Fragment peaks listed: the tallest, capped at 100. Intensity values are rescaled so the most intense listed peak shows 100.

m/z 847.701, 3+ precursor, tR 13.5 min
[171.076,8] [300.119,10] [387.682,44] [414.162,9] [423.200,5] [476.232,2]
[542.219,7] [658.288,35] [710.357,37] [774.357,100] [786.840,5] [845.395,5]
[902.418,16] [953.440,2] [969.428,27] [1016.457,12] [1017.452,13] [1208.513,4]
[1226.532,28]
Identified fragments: 476.232: y(4) | 774.357: y(7) +P[Oxidation]GQ | 387.682: y(7)++ | 845.395: y(8) +A | 423.200: y(8)++ | 902.418: y(9) +G | 1016.457: y(10) +N | 658.288: y(13)++ +P[Oxidation]GE | 786.840: y(16)++ +P[Oxidation]GS | 414.162: b(5) | 542.219: b(7) +AG | 969.428: b(11) | 1226.532: b(14) +P[Oxidation]GS | 710.357: y(7)-CH4SO | 1208.513: b(14)-H2O | 171.076: GP[Oxidation] internal | 300.119: GEP[Oxidation] internal | 1017.452: y(10) iso1
First choice: GDAGP[Oxidation]AGP[Oxidation]KGEP[Oxidation]GSP[Oxidation]GENGAP[Oxidation]GQM[Oxidation]GPR (25%); else GDAGP[Oxidation]AGP[Oxidation]KGEP[Oxidation]GSP[Oxidation]GENGAP[Oxidation]GQMGP[Oxidation]R (10%)
Positional isomers that this scan does not fully resolve.

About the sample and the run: Biological source: Homo sapiens. Conditions of this sample: material: dental calculus (archaeological); extract: SP3 protein extraction, trypsin digest. The proteins had been digested by trypsin. The instrument used was Q Exactive.